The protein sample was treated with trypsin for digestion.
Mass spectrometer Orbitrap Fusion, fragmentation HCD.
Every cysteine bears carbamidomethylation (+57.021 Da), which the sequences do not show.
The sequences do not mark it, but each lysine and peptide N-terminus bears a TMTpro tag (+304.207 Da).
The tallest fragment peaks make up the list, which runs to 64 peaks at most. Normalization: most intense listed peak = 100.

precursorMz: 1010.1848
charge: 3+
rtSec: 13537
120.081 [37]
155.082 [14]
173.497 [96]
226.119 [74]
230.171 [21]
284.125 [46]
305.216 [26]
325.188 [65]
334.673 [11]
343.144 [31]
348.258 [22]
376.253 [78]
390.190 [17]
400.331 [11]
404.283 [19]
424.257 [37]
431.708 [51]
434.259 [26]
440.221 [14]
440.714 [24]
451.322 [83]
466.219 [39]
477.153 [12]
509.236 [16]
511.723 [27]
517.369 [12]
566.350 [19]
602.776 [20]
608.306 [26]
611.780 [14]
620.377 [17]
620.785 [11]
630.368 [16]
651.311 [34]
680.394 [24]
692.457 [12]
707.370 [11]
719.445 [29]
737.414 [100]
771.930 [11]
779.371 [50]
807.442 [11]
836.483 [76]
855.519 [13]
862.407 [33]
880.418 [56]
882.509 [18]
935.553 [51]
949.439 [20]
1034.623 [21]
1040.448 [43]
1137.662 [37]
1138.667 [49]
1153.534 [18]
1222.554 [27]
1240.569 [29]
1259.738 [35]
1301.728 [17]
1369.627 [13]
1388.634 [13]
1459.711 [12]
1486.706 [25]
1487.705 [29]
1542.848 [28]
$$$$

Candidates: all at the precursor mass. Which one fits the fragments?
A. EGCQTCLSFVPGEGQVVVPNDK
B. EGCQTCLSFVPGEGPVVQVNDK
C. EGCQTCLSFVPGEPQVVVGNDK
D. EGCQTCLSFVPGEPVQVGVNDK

Answer C: EGCQTCLSFVPGEPQVVVGNDK.

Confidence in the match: high
Peaks accounted for: 120.081 -> imm F, 155.082 -> internal-PG, 226.119 -> internal-PQ, 284.125 -> internal-PGE, 305.216 -> cleaved tag, 325.188 -> internal-PQV, 424.257 -> internal-PQVV, 434.259 -> b1, 451.322 -> y1, 509.236 -> internal-PGEPQ, 566.350 -> y2, 608.306 -> internal-PGEPQV, 630.368 -> y9²⁺, 651.311 -> b3, 680.394 -> y3, 737.414 -> y4, 771.930 -> y12²⁺, 779.371 -> b4, 836.483 -> y5, 862.407 -> b5-H2O, 880.418 -> b5, 935.553 -> y6, 1034.623 -> y7, 1040.448 -> b6, 1153.534 -> b7, 1222.554 -> b8-H2O, 1240.569 -> b8, 1259.738 -> y9, 1369.627 -> b9-H2O, 1486.706 -> b10, 1487.705 -> b10 isotope, 1542.848 -> y12